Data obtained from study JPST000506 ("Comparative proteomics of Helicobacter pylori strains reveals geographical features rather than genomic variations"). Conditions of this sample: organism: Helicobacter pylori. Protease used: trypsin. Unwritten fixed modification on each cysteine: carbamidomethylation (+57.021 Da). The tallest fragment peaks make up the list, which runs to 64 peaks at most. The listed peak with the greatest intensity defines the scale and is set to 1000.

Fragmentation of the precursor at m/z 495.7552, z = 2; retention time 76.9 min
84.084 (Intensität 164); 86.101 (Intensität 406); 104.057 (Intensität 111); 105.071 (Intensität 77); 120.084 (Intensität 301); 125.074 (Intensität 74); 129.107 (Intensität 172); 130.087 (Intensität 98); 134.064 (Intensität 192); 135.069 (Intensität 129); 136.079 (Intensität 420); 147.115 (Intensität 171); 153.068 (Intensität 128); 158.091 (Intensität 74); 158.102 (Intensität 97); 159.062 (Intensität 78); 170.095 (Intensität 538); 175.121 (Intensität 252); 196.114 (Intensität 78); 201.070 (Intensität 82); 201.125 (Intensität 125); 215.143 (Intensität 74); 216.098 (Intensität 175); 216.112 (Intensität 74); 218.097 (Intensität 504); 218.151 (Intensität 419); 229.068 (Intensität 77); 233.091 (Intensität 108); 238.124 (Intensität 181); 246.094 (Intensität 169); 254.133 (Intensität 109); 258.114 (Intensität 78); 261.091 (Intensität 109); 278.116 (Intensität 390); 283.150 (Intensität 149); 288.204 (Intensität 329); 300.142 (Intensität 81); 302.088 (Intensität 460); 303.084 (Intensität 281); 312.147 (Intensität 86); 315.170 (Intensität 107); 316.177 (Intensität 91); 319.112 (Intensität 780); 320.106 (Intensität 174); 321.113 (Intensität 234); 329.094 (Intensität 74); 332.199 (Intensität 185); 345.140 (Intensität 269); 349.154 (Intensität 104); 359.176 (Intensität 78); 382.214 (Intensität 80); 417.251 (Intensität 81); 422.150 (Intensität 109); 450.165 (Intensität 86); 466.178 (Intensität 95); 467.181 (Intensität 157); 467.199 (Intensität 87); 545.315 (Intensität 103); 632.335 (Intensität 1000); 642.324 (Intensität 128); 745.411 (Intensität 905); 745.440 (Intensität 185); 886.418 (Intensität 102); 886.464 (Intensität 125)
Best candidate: NMISQEIR
Probability correct: 99%
Also possible: none
Modifications: none | Precursor mass error: -0.6 ppm | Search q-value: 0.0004 | Protein match: ATP synthase gamma chain (atpG, A0AB74KLY7) | Precursor neutral mass: 989.496 Da
Peak annotations:
  158.09 y1-NH3
  175.12 y1
  218.10 a2
  229.07 b2-NH3
  246.09 b2
  288.20 y2
  345.14 internal-SQE
  359.18 b3
  417.25 y3
  545.32 y4
  632.34 y5
  745.41 y6